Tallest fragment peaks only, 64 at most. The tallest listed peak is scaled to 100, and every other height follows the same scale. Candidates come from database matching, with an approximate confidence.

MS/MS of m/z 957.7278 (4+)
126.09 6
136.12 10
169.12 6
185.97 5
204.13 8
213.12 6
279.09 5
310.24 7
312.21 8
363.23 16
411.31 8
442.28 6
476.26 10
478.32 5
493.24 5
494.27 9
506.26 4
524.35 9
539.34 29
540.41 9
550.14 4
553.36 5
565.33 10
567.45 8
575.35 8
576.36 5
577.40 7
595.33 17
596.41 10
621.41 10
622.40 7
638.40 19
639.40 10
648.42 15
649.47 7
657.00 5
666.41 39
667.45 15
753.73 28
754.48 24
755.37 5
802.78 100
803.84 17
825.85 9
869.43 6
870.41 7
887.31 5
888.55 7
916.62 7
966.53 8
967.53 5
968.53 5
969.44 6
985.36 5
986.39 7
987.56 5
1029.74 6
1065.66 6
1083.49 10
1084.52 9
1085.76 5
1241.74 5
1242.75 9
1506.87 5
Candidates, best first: not identified

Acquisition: Sample species: Homo sapiens. Sample details: material: fresh frozen brain tissue; clinical group: normal brain. Data acquired on Orbitrap Fusion Lumos. Fragment m/z values are accurate only to about 0.5.